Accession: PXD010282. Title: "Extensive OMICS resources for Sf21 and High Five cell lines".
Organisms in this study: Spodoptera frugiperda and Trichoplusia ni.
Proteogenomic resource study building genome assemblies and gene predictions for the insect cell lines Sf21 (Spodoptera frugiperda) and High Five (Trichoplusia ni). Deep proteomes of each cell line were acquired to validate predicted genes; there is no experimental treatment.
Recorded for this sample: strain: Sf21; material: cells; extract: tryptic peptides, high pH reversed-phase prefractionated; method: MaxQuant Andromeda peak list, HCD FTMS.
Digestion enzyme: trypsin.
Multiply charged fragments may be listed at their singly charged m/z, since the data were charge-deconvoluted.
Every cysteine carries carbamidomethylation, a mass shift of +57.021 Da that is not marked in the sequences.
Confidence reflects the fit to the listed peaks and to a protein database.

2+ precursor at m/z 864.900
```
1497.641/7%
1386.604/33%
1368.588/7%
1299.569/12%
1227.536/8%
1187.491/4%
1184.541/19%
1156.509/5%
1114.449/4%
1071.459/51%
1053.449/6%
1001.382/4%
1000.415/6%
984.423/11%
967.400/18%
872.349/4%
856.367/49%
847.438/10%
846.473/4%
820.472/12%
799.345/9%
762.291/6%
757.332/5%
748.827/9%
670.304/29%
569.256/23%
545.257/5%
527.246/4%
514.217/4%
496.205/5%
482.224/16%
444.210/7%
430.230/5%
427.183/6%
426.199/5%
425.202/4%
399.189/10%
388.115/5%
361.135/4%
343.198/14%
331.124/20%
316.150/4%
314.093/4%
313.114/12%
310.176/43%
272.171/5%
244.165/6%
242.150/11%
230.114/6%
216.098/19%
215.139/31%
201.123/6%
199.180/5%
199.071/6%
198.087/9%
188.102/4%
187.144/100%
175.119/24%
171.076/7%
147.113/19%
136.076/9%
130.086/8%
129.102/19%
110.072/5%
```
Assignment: TLQSDLSQGETSGDYK [firm, 99%]
PTMs: none | Elemental formula: C71H113N19O31 | Calculated monoisotopic mass: 1727.7850 Da | Matched intensity: 79% | Cleavages seen: 14 of 15 | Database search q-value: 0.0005 | Protein: Annexin (LOC118269061, A0A9R0EK42) | Location: 300-315 | Species: Spodoptera frugiperda | Observed mass: 1727.785 Da
Explained peaks:
  147.113 y1
  310.176 y2
  425.202 y3
  482.224 y4
  569.256 y5
  670.304 y6
  799.345 y7
  856.367 y8
  984.423 y9
  1071.459 y10
  1184.541 y11
  1299.569 y12
  1386.604 y13
  215.139 b2
  343.198 b3
  430.230 b4
  545.257 b5
  129.102 y1-H2O
  130.086 y1-NH3
  967.400 y9-NH3
  1053.449 y10-H2O
  1368.588 y13-H2O
  1497.641 y14-NH3
  748.827 y14-H2O^2
  527.246 b5-H2O
  187.144 a2
  188.102 int(QS-CO)
  198.087 int(QS-H2O)
  201.123 int(LS)
  216.098 int(QS)
  242.150 int(LQ)
  313.114 int(QSD-H2O)
  316.150 int(SDL)
  331.124 int(QSD)
  361.135 int(TSGD)
  444.210 int(LQSD)
  136.076 imm. Y